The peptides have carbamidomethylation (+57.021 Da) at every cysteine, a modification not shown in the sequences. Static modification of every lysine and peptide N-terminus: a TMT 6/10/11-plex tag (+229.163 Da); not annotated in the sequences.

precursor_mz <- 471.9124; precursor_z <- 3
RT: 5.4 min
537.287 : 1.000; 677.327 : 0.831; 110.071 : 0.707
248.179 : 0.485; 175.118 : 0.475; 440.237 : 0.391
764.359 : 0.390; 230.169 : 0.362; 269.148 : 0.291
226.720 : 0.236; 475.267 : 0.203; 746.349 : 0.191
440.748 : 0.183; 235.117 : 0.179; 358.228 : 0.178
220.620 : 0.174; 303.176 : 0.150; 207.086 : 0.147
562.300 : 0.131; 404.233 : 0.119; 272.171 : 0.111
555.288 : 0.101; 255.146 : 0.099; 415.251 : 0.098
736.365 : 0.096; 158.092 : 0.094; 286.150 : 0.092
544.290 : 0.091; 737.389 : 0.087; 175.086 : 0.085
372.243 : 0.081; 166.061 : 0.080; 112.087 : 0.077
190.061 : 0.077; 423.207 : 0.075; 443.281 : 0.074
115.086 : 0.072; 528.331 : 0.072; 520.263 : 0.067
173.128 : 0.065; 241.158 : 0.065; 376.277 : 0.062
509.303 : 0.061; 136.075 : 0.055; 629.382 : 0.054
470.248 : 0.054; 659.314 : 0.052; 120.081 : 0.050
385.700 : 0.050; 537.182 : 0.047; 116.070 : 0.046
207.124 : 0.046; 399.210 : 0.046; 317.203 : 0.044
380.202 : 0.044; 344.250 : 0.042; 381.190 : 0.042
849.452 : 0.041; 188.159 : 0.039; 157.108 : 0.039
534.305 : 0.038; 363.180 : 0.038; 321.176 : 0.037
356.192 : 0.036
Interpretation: SSASDSLPHQR (confidence 0.99)
Mods: only the fixed ones; Calculated monoisotopic mass: 1412.7211 Da; Share of listed intensity explained: 67%; Bonds covered: 10 of 10; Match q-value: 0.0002; Order taken from the database: none
Peak labels:
H immonium: 110.071
R-NH3 immonium: 112.087
y1-H2O: 157.108
y1-NH3: 158.092
y1: 175.118
PH-CO internal: 207.124
y3++: 220.620
whole tag: 230.169
PH internal: 235.117
y4++: 269.148
y2-NH3: 286.150
y2: 303.176
b1: 317.203
PHQ internal: 363.180
b2: 404.233
y3-NH3: 423.207
y3: 440.237
b3: 475.267
y4-NH3: 520.263
a4: 534.305
y4: 537.287
b4-H2O: 544.290
b4: 562.300
b5-H2O: 659.314
b5: 677.327
a6: 736.365
b6-H2O: 746.349
b6: 764.359

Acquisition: Sample from Arabidopsis thaliana. Conditions of this sample: material: whole seedlings. Digestion was done with trypsin. For these measurements the instrument was Q Exactive and fragmentation was done by HCD.